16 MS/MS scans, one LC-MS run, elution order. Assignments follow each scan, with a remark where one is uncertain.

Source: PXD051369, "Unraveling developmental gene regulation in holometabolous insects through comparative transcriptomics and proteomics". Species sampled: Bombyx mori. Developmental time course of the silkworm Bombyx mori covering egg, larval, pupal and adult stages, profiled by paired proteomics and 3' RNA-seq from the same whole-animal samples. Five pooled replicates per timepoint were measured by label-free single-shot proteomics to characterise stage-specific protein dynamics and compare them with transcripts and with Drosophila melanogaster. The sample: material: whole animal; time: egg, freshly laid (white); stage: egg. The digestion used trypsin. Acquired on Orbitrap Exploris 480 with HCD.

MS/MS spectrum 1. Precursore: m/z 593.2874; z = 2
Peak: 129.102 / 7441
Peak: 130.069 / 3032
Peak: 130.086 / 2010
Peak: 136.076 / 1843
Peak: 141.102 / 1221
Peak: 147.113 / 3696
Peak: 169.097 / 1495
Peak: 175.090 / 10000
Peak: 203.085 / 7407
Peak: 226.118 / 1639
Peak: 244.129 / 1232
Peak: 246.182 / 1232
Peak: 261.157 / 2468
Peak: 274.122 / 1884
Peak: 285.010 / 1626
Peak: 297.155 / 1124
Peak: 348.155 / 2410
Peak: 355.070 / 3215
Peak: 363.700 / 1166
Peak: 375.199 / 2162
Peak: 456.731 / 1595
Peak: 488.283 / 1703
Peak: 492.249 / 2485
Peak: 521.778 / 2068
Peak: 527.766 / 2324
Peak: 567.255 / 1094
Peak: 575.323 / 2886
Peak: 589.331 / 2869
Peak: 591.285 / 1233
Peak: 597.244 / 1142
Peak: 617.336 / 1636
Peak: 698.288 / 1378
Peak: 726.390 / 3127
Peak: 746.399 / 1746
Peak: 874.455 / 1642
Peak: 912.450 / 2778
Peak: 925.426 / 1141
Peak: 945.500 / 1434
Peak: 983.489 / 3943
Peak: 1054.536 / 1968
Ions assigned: y1 +K at 147.113; y2 +N at 261.157; y3 +N at 375.199; y4 +I at 488.283; y5 +T at 589.331; y6 +H at 726.390; y6^2 at 363.700; y8 +GE at 912.450; y8^2 at 456.731; y9 +A at 983.489; y9^2 at 492.249; y10 +A at 1054.536; y10^2 at 527.766; b2 +MA at 203.085; b3 +A at 274.122; b6 +GEH at 597.244; b7 +T at 698.288; b9 +IN at 925.426; y1-H2O at 129.102; y1-NH3 at 130.086; y2-NH3 at 244.129; a2 at 175.090
Sequence: MAAGEHTINNK
Conf.: 99%
Cleavages seen: 9 of 10 | Measured neutral mass: 1184.560 Da

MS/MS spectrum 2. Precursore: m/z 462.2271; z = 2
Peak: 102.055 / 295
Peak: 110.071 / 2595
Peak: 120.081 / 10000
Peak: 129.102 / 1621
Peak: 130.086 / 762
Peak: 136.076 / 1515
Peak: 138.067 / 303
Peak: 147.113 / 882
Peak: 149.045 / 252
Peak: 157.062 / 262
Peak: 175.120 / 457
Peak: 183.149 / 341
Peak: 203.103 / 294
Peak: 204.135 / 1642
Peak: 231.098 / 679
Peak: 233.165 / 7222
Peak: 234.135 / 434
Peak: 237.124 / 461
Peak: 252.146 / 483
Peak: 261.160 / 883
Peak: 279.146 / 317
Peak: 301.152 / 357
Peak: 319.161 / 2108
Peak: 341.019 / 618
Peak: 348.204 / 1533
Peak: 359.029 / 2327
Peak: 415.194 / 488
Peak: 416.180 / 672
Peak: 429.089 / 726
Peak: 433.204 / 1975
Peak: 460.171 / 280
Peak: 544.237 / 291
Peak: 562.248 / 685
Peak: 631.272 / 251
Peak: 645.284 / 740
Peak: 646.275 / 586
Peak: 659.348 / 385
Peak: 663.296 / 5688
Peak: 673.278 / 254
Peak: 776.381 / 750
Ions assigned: y1 +K at 147.113; y2 +G at 204.135; y3 +N(+0.98) at 319.161; y4 +N at 433.204; y5 +E at 562.248; y6 +T at 663.296; y7 +I at 776.381; b2 +FI at 261.160; y1-H2O at 129.102; y1-NH3 at 130.086; y3-H2O at 301.152; y4-H2O at 415.194; y4-NH3 at 416.180; y5-H2O at 544.237; y6-H2O at 645.284; y6-NH3 at 646.275; a2 at 233.165; internal TE-CO at 203.103; internal TE at 231.098; internal TENN(+0.98) at 460.171; imm(E) at 102.055; imm(F) at 120.081
Sequence: FITENN(+0.98)GK
Conf.: 98%
Cleavages seen: 7 of 7 | Protein's organism: Bombyx mori | Measured neutral mass: 922.440 Da

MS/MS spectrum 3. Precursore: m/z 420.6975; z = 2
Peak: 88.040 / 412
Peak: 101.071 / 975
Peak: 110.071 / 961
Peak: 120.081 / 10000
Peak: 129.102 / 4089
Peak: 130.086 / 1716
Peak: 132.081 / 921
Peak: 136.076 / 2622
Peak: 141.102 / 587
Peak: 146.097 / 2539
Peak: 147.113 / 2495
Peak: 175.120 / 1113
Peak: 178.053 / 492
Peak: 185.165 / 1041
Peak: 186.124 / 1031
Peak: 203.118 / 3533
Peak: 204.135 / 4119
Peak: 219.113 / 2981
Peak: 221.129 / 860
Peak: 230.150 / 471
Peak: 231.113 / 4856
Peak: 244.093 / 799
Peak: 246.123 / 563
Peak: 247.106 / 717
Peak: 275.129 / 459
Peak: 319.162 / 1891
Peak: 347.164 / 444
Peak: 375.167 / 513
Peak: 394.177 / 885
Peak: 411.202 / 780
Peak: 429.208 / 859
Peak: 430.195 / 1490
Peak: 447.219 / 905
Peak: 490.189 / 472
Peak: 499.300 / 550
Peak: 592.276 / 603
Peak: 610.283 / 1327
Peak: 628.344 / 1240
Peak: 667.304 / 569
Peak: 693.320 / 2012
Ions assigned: y1 +K at 147.113; y2 +G at 204.135; y3 +D at 319.162; y4 +Q at 447.219; y5 +Y at 610.283; y6 +G at 667.304; b2 +(+26.02)-FG at 231.113; b3 +Y at 394.177; y1-H2O at 129.102; y1-NH3 at 130.086; y2-H2O at 186.124; y4-H2O at 429.208; y4-NH3 at 430.195; y5-H2O at 592.276; a1 at 146.097; a2 at 203.118; internal QD at 244.093; imm(D) at 88.040; imm(Q) at 101.071; imm(F) at 120.081; imm(Y) at 136.076
Sequence: (+26.02)-FGYQDGK
Conf.: 85%
Cleavages seen: 6 of 6 | Measured neutral mass: 839.380 Da

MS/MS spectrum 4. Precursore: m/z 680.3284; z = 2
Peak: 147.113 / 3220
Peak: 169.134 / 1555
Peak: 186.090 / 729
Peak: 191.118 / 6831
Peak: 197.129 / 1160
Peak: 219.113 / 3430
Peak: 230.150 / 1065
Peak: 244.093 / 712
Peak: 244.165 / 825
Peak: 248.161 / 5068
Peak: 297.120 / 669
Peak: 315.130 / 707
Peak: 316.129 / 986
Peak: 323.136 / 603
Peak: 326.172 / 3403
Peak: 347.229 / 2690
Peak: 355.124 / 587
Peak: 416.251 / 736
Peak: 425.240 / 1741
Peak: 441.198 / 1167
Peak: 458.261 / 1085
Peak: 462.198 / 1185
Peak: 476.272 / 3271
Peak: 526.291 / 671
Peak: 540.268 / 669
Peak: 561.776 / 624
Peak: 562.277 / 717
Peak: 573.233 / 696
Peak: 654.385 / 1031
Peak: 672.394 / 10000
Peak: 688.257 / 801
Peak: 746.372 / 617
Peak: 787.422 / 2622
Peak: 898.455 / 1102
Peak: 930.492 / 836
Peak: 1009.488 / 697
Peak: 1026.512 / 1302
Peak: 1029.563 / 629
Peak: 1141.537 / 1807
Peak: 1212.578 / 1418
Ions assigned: y1 +K at 147.113; y2 +T at 248.161; y3 +V at 347.229; y4 +E at 476.272; y6 +PV at 672.394; y7 +D at 787.422; y8 +Q(-17.03) at 898.455; y10 +NE at 1141.537; y11 +A at 1212.578; b2 +FA at 219.113; b4 +NE at 462.198; b5 +Q(-17.03) at 573.233; b6 +D at 688.257; y2-H2O at 230.150; y4-H2O at 458.261; y6-H2O at 654.385; y9-H2O at 1009.488; b3-NH3 at 316.129; a2 at 191.118; internal PV-CO at 169.134; internal AN at 186.090; internal PV at 197.129; internal NE at 244.093; internal ANE-H2O at 297.120; internal ANE at 315.130; internal PVE at 326.172; internal NEQ(-17.03) at 355.124; internal PVEV at 425.240; internal DPVE at 441.198; internal PVEVT at 526.291
Sequence: FANEQ(-17.03)DPVEVTK
Conf.: 60%
Other contenders: FAN(-17.03)EQDPVEVTK (15%)
Measured neutral mass: 1358.642 Da

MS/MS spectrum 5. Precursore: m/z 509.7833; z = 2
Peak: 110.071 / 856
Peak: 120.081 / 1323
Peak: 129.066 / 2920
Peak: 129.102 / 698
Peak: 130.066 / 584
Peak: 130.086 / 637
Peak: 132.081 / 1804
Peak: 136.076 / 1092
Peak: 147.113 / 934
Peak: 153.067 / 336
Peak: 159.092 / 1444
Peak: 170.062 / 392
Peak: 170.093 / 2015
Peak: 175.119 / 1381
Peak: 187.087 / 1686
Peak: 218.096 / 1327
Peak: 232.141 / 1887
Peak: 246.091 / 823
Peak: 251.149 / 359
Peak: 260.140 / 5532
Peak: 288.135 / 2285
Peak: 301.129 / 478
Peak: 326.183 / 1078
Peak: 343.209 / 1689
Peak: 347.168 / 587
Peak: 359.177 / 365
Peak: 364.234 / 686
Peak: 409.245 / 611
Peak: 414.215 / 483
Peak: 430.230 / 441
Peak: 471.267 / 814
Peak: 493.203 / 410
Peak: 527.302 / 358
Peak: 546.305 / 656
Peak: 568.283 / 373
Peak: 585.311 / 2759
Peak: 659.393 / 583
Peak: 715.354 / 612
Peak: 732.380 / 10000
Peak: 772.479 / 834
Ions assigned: y1 +K at 147.113; y3 +YV at 409.245; y4 +H at 546.305; y5 +L at 659.393; y6 +L at 772.479; b2 +NM at 246.091; b3 +L at 359.177; y1-H2O at 129.102; y1-NH3 at 130.086; a2 at 218.096; imm(H) at 110.071; imm(Y) at 136.076
Sequence: NMLLHYVK via the M+1 peak
Conf.: 85%
Cleavages seen: 5 of 7 | Protein's organism: Bombyx mori | Measured neutral mass: 1017.552 Da (M+1 peak)

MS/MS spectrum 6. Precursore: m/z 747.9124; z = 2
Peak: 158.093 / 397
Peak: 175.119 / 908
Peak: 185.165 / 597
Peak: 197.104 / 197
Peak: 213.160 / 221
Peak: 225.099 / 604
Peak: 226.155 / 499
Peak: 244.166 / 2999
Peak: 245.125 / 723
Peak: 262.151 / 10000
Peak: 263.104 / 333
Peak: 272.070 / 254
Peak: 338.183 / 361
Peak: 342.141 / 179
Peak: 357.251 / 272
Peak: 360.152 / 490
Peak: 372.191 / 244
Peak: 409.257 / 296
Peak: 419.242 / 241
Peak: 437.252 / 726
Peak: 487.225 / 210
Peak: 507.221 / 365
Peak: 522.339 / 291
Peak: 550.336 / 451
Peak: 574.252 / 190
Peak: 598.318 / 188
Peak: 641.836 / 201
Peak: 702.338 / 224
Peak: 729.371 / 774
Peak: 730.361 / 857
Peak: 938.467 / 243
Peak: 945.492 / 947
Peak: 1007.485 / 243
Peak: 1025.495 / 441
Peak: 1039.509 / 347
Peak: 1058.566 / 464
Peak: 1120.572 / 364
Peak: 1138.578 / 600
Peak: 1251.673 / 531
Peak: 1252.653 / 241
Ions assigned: y2 +PK at 244.166; y3 +L at 357.251; y9 at 945.492; y10 +I at 1058.566; y11^2 +H at 598.318; y12^2 +S at 641.836; b2 +VI at 213.160; b4 +SH at 437.252; b5 +I at 550.336; b9 at 938.467; b10 +S at 1025.495; b11 +L at 1138.578; b12 +L at 1251.673; y2-H2O at 226.155; b4-H2O at 419.242; b10-H2O at 1007.485; b11-H2O at 1120.572; a2 at 185.165; a4 at 409.257; a5 at 522.339; internal ISH at 338.183
Sequence: VISHIGSEDSLLPK
Conf.: 99%
Cleavages seen: 8 of 13 | Measured neutral mass: 1493.810 Da

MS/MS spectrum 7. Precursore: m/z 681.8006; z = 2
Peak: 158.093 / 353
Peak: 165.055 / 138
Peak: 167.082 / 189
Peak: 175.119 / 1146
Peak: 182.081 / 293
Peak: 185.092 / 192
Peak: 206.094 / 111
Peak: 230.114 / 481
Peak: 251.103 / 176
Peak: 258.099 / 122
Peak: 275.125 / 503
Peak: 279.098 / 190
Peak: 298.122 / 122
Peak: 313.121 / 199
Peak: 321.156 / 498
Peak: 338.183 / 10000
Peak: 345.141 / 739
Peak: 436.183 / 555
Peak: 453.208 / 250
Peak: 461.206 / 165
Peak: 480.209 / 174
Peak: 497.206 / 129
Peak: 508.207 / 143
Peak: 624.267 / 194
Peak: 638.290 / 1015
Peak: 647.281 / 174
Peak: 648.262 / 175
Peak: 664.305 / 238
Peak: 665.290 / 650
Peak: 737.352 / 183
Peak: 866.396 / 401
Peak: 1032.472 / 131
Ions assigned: y1 +Y at 182.081; y2 +M at 313.121; y4 +PS at 497.206; b2 +HH at 275.125; b3 +W at 461.206; b4 +Y at 624.267; b5 +L at 737.352; b6 +E at 866.396; b8-H2O at 1032.472
Sequence: HHWYLEPSMY
Conf.: 90%
Cleavages seen: 7 of 9 | Measured neutral mass: 1361.587 Da

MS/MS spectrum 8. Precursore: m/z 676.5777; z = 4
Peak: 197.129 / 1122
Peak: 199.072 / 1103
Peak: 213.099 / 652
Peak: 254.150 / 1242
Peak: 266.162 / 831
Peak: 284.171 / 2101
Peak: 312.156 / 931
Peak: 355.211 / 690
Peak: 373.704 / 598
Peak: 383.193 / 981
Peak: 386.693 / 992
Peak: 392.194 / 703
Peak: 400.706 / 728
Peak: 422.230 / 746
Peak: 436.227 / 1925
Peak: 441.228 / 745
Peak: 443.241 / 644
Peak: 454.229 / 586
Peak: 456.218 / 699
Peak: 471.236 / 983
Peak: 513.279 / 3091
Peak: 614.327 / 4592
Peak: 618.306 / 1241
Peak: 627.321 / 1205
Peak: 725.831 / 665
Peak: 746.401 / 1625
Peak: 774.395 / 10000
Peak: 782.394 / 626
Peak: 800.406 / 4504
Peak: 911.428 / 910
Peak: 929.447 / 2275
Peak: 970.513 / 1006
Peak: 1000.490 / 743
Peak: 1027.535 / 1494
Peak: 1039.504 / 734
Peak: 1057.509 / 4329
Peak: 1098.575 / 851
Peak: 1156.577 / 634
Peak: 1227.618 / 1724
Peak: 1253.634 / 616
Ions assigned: no ion series assigned
Sequence: none found
Measured neutral mass: 2702.282 Da

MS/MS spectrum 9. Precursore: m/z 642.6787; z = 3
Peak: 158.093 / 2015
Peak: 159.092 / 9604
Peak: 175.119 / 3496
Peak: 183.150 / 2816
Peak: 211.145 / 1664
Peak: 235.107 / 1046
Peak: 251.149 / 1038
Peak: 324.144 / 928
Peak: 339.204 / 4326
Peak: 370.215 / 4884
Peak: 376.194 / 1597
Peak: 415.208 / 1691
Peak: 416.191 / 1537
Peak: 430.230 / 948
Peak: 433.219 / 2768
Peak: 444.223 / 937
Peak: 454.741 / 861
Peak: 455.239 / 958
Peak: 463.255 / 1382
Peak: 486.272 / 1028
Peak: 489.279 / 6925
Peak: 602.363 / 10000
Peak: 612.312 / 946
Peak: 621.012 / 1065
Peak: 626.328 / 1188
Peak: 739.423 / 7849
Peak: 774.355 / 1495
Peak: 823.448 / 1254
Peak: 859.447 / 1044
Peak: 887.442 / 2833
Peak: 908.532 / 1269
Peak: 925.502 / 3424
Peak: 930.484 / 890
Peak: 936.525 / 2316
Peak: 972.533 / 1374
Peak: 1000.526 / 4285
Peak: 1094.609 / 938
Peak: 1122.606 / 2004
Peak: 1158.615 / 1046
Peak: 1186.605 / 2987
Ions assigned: y1 +R at 175.119; y3 +SN at 376.194; y4 +L at 489.279; y5 +L at 602.363; y6 +H at 739.423; y6^2 at 370.215; y7 +W at 925.502; y7^2 at 463.255; b7 at 774.355; b8 +I at 887.442; b8^2 at 444.223; b9 +L at 1000.526; b10 +W at 1186.605; y1-NH3 at 158.093; y7-NH3^2 at 454.741; b4-CH4SO at 455.239; b8-CH4SO at 823.448; b9-CH4SO at 936.525; b10-CH4SO at 1122.606; a8 at 859.447; a9 at 972.533; a10 at 1158.615; precursor-CH4SO^3 at 621.012; internal HL at 251.149; internal WH at 324.144; imm(W) at 159.092
Sequence: M(+15.99)SQRPTGILWHLLSNR via the M+1 peak
Conf.: 95%
Cleavages seen: 8 of 15 | Protein's organism: Bombyx mori | Measured neutral mass: 1925.014 Da (M+1 peak)

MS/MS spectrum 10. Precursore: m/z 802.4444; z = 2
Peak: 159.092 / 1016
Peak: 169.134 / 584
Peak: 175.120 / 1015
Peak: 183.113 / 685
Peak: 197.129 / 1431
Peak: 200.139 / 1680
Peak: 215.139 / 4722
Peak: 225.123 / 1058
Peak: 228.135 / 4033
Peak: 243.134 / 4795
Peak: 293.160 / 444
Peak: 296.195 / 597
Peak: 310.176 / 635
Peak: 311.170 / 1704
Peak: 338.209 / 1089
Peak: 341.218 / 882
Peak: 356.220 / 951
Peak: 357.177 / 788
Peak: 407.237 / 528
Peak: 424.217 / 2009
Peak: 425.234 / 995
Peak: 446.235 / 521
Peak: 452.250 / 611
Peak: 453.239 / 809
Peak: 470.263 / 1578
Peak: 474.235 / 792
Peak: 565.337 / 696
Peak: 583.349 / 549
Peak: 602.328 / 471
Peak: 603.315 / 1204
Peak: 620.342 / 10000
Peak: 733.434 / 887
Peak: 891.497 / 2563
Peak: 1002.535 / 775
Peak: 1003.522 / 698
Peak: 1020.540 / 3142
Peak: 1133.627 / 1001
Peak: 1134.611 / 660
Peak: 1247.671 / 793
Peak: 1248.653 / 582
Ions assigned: y2 +YK at 310.176; y3 +N at 424.217; y5 +PV at 620.342; y6 +I at 733.434; y8 +GT at 891.497; y9 +E at 1020.540; y10 +I at 1133.627; y11 +N at 1247.671; b2 +EL at 243.134; b3 +L at 356.220; b4 +N at 470.263; b5 +I at 583.349; y5-NH3 at 603.315; y9-H2O at 1002.535; y9-NH3 at 1003.522; b2-H2O at 225.123; b3-H2O at 338.209; b4-H2O at 452.250; b4-NH3 at 453.239; b5-H2O at 565.337; a2 at 215.139; internal PV-CO at 169.134; internal PV at 197.129; internal LN-CO at 200.139; internal LN at 228.135; internal LLN at 341.218; internal NIE at 357.177; internal PVNY at 474.235
Sequence: ELLNIEGTIPVNYK via the M+1 peak
Conf.: 99%
Cleavages seen: 9 of 13 | Protein's organism: Bombyx mori | Measured neutral mass: 1602.874 Da (M+1 peak)

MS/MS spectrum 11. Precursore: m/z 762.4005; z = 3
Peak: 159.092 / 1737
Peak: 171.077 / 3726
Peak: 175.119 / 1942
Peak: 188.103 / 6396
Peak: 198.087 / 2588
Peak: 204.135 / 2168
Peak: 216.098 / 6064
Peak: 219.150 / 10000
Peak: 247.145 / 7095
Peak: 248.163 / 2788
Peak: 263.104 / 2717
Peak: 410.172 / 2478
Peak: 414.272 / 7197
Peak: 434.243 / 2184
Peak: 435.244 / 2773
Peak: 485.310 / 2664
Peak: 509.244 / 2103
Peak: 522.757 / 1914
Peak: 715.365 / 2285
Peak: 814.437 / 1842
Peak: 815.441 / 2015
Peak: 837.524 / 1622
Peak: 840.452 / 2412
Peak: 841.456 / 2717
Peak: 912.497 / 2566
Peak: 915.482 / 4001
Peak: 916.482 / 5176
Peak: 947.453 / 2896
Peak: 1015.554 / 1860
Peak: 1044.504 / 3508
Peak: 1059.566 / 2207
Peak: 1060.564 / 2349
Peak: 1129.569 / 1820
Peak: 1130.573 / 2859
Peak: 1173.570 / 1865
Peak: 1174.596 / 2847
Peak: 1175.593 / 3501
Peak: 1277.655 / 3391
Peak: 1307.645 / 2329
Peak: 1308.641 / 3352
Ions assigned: y8 at 947.453; y9 +P at 1044.504; y9^2 at 522.757
Sequence: LKDLQGPLFDLPPMEQSEVK via the M+1 peak
Conf.: 55%
Measured neutral mass: 2284.180 Da (M+1 peak)

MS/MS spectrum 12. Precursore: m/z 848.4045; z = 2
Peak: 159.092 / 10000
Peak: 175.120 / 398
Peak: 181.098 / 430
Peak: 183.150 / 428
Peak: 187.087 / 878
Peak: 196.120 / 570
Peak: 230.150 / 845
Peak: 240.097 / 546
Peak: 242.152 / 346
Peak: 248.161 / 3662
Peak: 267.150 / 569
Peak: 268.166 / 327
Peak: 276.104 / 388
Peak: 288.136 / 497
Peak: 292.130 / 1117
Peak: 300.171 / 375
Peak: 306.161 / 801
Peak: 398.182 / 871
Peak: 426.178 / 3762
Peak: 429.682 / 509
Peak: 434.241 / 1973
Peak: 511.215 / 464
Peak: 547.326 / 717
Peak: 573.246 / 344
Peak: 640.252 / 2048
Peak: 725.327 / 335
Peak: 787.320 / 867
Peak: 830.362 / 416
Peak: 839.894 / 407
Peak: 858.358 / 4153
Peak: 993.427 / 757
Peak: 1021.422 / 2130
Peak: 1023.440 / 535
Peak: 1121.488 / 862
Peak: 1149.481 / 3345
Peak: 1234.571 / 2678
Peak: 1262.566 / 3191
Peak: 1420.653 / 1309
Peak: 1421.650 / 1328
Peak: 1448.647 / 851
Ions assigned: y2 +TK at 248.161; y3 +W at 434.241; y4 +L at 547.326; b5 at 640.252; b6 +F at 787.320; b7 +A at 858.358; b7^2 at 429.682; b8 +Y at 1021.422; b8^2 at 511.215; b9 +Q at 1149.481; b10 +L at 1262.566; b11 +W at 1448.647; y2-H2O at 230.150; a7 at 830.362; a8 at 993.427; a9 at 1121.488; a10 at 1234.571; a11 at 1420.653; precursor-NH3^2 at 839.894; internal QL at 242.152; internal WT at 288.136; internal YQ at 292.130; internal LW at 300.171; imm(W) at 159.092; a11 13C at 1421.650
Sequence: RNTMDFAYQLWTK and a sodium ion in place of a proton (+21.982 Da), position not fixed by the fragments
Conf.: 90%
Measured neutral mass: 1694.794 Da

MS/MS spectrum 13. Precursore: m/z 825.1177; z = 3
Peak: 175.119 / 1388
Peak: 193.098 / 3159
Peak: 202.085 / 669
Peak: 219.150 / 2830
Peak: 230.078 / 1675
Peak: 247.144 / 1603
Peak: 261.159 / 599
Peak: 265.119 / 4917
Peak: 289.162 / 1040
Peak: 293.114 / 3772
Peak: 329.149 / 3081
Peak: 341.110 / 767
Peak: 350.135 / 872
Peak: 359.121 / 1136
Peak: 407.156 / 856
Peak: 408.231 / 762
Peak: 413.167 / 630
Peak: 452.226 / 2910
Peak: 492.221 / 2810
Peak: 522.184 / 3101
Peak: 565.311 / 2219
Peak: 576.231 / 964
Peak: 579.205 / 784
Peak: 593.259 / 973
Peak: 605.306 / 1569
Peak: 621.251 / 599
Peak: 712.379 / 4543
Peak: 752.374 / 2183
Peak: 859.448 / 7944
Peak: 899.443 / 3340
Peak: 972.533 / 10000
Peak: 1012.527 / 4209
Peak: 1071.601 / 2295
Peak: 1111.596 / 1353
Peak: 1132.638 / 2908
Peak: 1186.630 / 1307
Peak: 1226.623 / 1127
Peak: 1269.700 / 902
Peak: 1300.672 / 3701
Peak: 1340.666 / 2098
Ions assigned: y1 +R at 175.119; y9 at 1132.638; y10 +H at 1269.700; b2 +FV at 247.144; b10-NH3 at 1186.630; a2 at 219.150
Sequence: FVINNQVLQFHPLTYQEILR via the M+1 peak
Conf.: 50%
Measured neutral mass: 2472.331 Da (M+1 peak)

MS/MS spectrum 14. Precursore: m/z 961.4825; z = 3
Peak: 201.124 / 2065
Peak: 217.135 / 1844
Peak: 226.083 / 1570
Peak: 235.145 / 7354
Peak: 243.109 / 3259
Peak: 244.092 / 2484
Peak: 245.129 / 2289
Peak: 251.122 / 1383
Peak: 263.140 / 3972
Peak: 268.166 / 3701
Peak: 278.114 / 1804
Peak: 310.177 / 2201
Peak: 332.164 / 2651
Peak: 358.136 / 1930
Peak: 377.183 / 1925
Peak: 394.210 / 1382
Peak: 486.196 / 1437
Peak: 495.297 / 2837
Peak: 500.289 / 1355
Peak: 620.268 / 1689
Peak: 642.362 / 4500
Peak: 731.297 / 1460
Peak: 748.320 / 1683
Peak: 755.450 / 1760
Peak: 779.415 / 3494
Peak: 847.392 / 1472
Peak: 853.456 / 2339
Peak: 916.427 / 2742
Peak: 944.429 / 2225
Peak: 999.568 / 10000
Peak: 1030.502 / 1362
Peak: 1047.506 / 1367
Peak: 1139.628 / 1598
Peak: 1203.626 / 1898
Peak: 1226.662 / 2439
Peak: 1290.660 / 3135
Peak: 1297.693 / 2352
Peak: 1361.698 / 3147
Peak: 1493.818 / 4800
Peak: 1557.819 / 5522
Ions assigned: y2 +YK at 310.177; y3 +K(+57.02) at 495.297; y4 +F at 642.362; y5 +I at 755.450; y7 +PF at 999.568; y7^2 at 500.289; y9 +GM(+15.99) at 1203.626; y10 +S at 1290.660; y11 +A at 1361.698; y13 +PV at 1557.819; y13^2 at 779.415; b2 +VY at 263.140; b3 +N at 377.183; b5 +QD at 620.268; b7 +QV at 847.392; b9 +SI at 1047.506; y9-CH4SO at 1139.628; y10-CH4SO at 1226.662; y11-CH4SO at 1297.693; y13-CH4SO at 1493.818; b2-H2O at 245.129; b6-NH3 at 731.297; b8-H2O at 916.427; a2 at 235.145; internal SI at 201.124; internal NQ at 243.109; internal QD at 244.092; internal PVA at 268.166; internal YN at 278.114; internal SIM at 332.164; internal NQD at 358.136; internal NQDQ at 486.196
Sequence: VYNQDQVSIMFPVASGM(+15.99)PFIFK(+57.02)YK
Conf.: 90%
Cleavages seen: 14 of 23 | Measured neutral mass: 2881.426 Da

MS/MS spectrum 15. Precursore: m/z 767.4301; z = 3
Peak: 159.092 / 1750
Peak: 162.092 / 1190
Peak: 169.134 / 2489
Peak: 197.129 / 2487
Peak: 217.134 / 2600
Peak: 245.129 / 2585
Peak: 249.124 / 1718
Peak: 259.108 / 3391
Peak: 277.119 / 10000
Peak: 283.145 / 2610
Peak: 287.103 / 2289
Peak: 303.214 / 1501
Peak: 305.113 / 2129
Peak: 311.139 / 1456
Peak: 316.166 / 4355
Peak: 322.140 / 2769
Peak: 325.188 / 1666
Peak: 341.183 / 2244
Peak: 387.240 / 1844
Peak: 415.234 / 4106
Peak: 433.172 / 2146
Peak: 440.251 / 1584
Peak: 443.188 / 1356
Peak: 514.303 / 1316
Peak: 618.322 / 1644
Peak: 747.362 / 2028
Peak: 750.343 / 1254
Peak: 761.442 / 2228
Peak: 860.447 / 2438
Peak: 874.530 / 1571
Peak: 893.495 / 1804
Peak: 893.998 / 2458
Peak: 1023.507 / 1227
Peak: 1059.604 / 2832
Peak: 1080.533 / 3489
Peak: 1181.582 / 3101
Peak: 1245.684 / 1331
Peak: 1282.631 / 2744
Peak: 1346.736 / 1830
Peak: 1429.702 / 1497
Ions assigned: y7 at 761.442; y8 +L at 874.530; y10 +GQ at 1059.604; y11 +W at 1245.684; y12 +T at 1346.736; y16^2 at 893.495; b2 +VP at 197.129; b4 +FA at 415.234; b5 +V at 514.303; a2 at 169.134; a4 at 387.240; internal PFA at 316.166; internal PDK at 341.183; internal VPDK at 440.251; imm(W) at 159.092; y16^2 13C at 893.998
Sequence: VPFAVPDKVTWGQLAETLSLK via the M+1 peak
Conf.: 90%
Cleavages seen: 8 of 20 | Measured neutral mass: 2299.268 Da (M+1 peak)

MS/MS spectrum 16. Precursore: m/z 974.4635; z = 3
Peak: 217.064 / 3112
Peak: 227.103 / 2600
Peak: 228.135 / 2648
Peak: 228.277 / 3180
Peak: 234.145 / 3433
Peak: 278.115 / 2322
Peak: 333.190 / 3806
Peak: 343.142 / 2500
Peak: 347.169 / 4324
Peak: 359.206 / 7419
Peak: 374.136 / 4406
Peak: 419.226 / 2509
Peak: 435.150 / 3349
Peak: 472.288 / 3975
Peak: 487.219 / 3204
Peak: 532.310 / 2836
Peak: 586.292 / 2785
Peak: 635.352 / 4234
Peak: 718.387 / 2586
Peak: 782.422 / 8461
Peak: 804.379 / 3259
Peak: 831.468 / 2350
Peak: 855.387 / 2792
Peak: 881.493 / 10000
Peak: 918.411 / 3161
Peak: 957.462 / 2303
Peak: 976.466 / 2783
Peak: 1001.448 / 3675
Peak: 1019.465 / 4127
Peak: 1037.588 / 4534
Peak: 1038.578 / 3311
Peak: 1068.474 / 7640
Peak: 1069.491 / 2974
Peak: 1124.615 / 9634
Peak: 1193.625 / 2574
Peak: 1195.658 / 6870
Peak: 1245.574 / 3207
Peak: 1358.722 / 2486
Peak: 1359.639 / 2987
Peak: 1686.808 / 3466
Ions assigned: y3 +PSR at 359.206; y4 +L at 472.288; y5 +Y at 635.352; y6 +F at 782.422; y7 +V at 881.493; y9 +GV at 1037.588; y10 +S at 1124.615; y11 +A at 1195.658; y12 +Y at 1358.722; b2 +(+42.01)-YH at 343.142; b6 at 804.379; b7 +N at 918.411; b8 +T at 1019.465; b10 +PE at 1245.574; y4-NH3^2 at 228.135; b8-H2O at 1001.448; internal PE at 227.103; internal YN at 278.115
Sequence: (+42.01)-YHLNAYNTPEFGNYASGVVFYLPSR
Conf.: 75%
Measured neutral mass: 2920.369 Da